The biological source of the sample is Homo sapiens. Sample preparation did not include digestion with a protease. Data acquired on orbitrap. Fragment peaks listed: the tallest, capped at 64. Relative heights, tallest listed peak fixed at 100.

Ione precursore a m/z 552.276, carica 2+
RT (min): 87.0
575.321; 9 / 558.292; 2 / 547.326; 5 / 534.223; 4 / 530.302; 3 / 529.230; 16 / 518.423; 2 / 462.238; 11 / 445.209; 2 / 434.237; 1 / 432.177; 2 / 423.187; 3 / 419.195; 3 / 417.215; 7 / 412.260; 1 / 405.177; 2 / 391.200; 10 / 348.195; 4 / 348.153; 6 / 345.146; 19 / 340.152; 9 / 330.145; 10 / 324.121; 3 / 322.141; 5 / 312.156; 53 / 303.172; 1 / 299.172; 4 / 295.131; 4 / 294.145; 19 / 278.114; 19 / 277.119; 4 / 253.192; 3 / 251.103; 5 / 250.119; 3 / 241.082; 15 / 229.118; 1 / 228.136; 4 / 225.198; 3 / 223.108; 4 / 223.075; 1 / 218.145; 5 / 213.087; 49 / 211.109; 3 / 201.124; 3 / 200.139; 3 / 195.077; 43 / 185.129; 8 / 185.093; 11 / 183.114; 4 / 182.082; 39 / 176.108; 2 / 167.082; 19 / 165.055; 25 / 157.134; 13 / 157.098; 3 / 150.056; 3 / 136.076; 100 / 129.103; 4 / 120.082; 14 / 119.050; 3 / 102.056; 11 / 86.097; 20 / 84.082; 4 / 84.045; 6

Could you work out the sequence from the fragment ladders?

With m/z 552.276 and charge 2+, the precursor has a neutral mass of 1102.537 Da.

Start at 19.018 (water plus a proton) and follow the y series from the C-terminus:
y1 182.082: +163.064 = Y
y2 345.146: +163.064 = Y
y3 432.177: +87.031 = S
y4 529.230: +97.053 = P
From the final y ion to the full peptide (MH+): 574.31 = a gap, not read here

b series, reading in from the N-terminus, initial value a proton (1.007):
b2 185.129: +184.122 = a gap consistent with A + L/I
b3 348.195: +163.066 = Y
b4 462.238: +114.043 = N
b5 575.321: +113.083 = L/I

Reading, N- to C-terminus: (184.122 Da)YNLPSYY (unresolved stretches are given as masses). L = Leu or Ile.

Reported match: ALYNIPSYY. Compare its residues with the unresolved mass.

184.122: AL, 184.121 by calculation
Its calculated mass is 1102.534 Da, and the precursor gives 1102.537.

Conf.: 0.99
Labelled peaks: L/I immonium at 86.097; Y immonium at 136.076; a2 at 157.134; y1 at 182.082; b2 at 185.129; y2 at 345.146; b3 at 348.195; int. LYN at 391.200; y3 at 432.177; b4-NH3 at 445.209; b4 at 462.238; y4 at 529.230; a5 at 547.326; b5-NH3 at 558.292; b5 at 575.321